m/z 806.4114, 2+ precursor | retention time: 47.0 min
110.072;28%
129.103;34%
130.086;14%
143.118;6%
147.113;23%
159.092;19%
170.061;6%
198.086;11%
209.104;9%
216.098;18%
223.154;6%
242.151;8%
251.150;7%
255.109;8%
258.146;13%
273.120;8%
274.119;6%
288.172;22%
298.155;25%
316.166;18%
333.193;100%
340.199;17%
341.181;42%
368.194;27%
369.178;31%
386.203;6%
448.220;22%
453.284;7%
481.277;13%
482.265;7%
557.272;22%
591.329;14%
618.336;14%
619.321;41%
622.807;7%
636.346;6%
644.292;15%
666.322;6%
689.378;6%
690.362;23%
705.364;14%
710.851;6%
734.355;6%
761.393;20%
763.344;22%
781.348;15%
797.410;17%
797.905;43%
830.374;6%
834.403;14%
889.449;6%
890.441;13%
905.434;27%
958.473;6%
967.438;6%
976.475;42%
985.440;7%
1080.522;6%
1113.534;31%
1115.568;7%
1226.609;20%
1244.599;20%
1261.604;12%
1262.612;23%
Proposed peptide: QSGIIHAAEEKDWK [very high, 99%]
Chemical formula: C71H110N20O23; Error: +1.8 ppm; Matched intensity: 75%; Cleavages seen: 11 of 13; From protein: 26S proteasome non-ATPase regulatory subunit 11 (PSMD11, O00231); Protein's organism: Homo sapiens; Order not shown by the fragments: Q1-S2, E10-K11
Assignments: immonium H = 110.07 | y1-H2O = 129.10 | y1-NH3 = 130.09 | y1 = 147.11 | immonium W = 159.09 | b2-H2O = 198.09 | int(HA) = 209.10 | b2 = 216.10 | int(IH-CO) = 223.15 | int(IH) = 251.15 | b3-H2O = 255.11 | int(EK) = 258.15 | b3 = 273.12 | y2-NH3 = 316.17 | y2 = 333.19 | b4-H2O = 368.19 | b4-NH3 = 369.18 | b4 = 386.20 | y3 = 448.22 | b5-H2O = 481.28 | b5-NH3 = 482.27 | y9^2 = 557.27 | b6-H2O = 618.34 | b6-NH3 = 619.32 | b6 = 636.35 | b7-H2O = 689.38 | b7-NH3 = 690.36 | y5 = 705.36 | b8-NH3 = 761.39 | prec-H2O^2 = 797.41 | prec-NH3^2 = 797.91 | y6 = 834.40 | b9-H2O = 889.45 | b9-NH3 = 890.44 | y7 = 905.43 | y8-H2O = 958.47 | y8 = 976.48 | y9 = 1113.53 | y10 = 1226.61 | b12-H2O = 1261.60 | b12-NH3 = 1262.61

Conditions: Source species: Homo sapiens. How were the ions fragmented? By HCD.